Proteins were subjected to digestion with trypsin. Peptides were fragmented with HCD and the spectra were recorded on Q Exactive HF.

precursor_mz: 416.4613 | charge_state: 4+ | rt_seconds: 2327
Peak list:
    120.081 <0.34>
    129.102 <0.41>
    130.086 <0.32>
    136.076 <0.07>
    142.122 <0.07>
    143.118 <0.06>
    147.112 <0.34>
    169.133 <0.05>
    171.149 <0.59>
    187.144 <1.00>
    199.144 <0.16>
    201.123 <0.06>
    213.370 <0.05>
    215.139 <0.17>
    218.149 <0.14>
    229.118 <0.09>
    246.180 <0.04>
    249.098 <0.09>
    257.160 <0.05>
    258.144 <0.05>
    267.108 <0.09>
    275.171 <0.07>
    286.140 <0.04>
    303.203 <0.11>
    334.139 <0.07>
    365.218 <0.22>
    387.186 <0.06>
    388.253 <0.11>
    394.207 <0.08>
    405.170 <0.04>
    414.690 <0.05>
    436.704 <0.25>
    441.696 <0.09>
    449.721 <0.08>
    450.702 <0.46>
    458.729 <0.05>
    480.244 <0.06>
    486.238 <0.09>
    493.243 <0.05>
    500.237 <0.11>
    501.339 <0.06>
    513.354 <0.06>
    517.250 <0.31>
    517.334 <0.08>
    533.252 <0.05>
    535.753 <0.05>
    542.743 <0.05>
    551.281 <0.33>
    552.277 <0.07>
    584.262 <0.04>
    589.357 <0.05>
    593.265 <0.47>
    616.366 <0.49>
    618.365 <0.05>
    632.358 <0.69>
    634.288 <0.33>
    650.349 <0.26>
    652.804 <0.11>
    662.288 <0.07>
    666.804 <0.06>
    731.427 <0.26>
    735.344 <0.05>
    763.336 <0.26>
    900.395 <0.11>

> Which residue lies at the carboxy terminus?
Lysine, i.e. K.

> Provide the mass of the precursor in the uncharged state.
Subtract 1.00728 from the m/z and multiply the result by 4: 1661.816 Da.

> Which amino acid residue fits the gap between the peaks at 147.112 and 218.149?
Delta = 71.037; match: alanine (A) (residue mass 71.037).

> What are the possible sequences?
  ITNRFDEHVADFAK, 0.99

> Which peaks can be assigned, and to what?
147.112 = y1, 218.149 = y2, 365.218 = y3, 480.244 = y4, 551.281 = y5, 650.349 = y6, 394.207 = y7(2+), 458.729 = y8(2+), 517.250 = y13(3+), 215.139 = b2, 129.102 = y1-H2O, 130.086 = y1-NH3, 201.123 = y2-NH3, 449.721 = y8-H2O(2+), 187.144 = a2, 249.098 = int(EH-H2O), 267.108 = int(EH), 286.140 = int(VAD), 334.139 = int(ADF), 120.081 = imm F

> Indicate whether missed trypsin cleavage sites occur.
1 found, after R4.

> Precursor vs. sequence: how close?
Since the calculated m/z is 416.4613, the error works out to 0.0 ppm.